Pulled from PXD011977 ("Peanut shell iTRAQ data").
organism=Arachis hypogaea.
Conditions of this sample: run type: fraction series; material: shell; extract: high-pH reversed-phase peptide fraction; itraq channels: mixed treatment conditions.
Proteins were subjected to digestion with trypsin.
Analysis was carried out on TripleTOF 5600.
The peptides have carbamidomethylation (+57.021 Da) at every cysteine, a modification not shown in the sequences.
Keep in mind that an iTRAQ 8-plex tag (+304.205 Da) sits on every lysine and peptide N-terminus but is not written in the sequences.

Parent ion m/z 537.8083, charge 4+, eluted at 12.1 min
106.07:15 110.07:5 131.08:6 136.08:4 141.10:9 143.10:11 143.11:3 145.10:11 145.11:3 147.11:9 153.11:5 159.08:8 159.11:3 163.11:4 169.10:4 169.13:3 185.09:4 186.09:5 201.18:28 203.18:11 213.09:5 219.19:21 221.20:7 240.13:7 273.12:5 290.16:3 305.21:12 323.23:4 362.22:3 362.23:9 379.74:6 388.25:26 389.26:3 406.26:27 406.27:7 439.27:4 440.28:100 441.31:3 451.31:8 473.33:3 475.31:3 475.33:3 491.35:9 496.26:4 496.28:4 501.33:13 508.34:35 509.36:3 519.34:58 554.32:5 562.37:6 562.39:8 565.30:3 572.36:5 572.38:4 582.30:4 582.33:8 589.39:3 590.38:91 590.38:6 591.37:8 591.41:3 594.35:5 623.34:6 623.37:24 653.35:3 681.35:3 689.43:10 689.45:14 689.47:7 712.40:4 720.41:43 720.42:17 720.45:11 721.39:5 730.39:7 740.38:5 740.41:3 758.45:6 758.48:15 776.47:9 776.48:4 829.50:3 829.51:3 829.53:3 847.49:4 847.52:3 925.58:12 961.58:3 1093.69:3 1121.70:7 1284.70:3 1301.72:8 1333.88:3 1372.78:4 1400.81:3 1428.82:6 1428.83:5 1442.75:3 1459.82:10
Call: TLSGGLQSPRAEVPK - 98%
Modified residues: only the fixed ones
Chemical formula: C80[13C]14H162N26[15N]2O28
Precursor mass error: -22.4 ppm
Matched intensity: 21%
Cleavages seen: 7 of 14
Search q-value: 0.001
Organism: Arachis hypogaea
Observed mass: 2147.204 Da
Residues the ladder does not order: S3-G5, L6-Q7, S8-R10, E12-P14
Fragment annotation: 519.34 (b2); 406.26 (b1); 720.42 (b5); 758.48 (y4-H2O); 501.33 (b2-H2O); 305.21 (tag ion); 491.35 (a2); 451.31 (y1); 1301.72 (b10); 379.74 (y4-H2O^2); 1428.83 (y10); 594.35 (y8^2); 776.48 (y4); 1372.78 (b11); 847.52 (y5); 961.58 (b7); 1284.70 (b10-NH3); 829.51 (y5-H2O)